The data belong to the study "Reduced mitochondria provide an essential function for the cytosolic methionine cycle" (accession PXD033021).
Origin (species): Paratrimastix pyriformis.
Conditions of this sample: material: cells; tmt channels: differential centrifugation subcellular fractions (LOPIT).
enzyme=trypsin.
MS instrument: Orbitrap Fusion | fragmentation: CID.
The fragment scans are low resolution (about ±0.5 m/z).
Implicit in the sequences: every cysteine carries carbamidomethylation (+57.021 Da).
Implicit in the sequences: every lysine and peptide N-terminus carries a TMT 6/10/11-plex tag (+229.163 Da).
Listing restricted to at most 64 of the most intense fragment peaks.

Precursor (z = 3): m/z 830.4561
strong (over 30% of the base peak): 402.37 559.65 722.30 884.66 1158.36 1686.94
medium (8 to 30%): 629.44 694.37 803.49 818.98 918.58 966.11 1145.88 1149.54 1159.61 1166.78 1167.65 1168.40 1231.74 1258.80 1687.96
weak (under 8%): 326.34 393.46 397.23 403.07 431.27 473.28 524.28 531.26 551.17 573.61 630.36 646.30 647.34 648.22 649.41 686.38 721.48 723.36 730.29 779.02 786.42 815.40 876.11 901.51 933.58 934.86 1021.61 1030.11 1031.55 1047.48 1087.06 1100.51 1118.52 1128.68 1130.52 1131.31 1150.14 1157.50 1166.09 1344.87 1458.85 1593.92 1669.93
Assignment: SNQYPNNALLNIDGVKDR
Confidence: almost certain
PTMs: only the fixed ones
Calculated mass: 2488.3440 Da
Matched intensity: 72%
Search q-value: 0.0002
From protein: 60S ribosomal protein L35a-1 (PAPYR_3119, A0ABQ8UT20)
Location: 18-35
Species: Paratrimastix pyriformis
Residues the ladder does not order: P5-N6, G14-V15, K16-D17
Ion assignments: 402.37 = y5^2+; 431.27 = b2; 531.26 = a3; 559.65 = b3 or b8^2+; 573.61 = y8^2+; 629.44 = y3-H2O; 630.36 = y3-H2O isotope; 647.34 = y3; 686.38 = y10^2+; 694.37 = a4; 722.30 = y11^2+ or b4; 779.02 = y12^2+; 803.49 = y5; 884.66 = y14^2+; 901.51 = y6-NH3; 918.58 = y6; 933.58 = b6; 966.11 = y15^2+; 1030.11 = y16^2+; 1031.55 = y7; 1047.48 = b7; 1087.06 = y17^2+; 1118.52 = b8; 1128.68 = y8-NH3; 1145.88 = y8; 1149.54 = b17-H2O^2+ or b17-NH3^2+; 1158.36 = b17^2+; 1231.74 = b9; 1258.80 = y9; 1344.87 = b10; 1458.85 = b11; 1669.93 = b13-NH3; 1686.94 = b13; 1687.96 = b13 isotope